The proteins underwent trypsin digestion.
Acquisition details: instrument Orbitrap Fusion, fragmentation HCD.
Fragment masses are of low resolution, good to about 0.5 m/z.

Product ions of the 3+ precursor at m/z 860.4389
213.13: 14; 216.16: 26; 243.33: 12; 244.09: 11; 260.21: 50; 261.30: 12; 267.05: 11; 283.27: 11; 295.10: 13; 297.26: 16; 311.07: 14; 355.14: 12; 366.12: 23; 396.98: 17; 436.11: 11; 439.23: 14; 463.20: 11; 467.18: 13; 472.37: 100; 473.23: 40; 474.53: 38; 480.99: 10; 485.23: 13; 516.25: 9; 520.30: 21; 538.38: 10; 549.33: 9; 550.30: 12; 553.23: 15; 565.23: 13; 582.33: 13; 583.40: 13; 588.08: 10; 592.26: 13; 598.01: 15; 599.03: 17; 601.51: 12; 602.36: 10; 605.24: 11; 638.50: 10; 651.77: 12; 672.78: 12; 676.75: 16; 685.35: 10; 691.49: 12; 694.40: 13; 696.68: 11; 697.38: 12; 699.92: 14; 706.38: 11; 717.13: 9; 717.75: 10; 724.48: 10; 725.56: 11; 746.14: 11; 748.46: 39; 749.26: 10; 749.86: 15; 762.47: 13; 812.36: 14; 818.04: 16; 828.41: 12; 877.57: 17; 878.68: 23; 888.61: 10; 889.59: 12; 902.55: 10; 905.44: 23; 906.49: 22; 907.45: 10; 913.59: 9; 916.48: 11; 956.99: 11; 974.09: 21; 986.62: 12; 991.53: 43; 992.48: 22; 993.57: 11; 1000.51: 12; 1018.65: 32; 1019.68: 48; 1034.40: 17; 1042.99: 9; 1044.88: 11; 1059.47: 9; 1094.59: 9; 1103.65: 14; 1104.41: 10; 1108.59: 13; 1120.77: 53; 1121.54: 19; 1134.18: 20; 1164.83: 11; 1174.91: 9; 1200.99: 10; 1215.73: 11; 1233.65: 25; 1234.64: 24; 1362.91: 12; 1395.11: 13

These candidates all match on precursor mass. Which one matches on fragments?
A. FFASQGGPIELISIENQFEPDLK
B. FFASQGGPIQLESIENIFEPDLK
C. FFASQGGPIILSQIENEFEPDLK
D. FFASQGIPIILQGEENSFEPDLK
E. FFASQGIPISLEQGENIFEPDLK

C fits best.

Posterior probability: 99%
Peak labels: {"y2": 260.21, "y4": 472.37, "y5": 601.51, "y6": 748.46, "y7": 877.57, "y8": 991.53, "y9": 1120.77, "y10": 1233.65, "b2": 295.10, "b3": 366.12, "b9": 905.44, "b10": 1018.65, "b17++": 916.48, "y5-H2O": 583.40, "b10-H2O or y18++": 1000.51, "y4 isotope": 473.23, "y8 isotope": 992.48}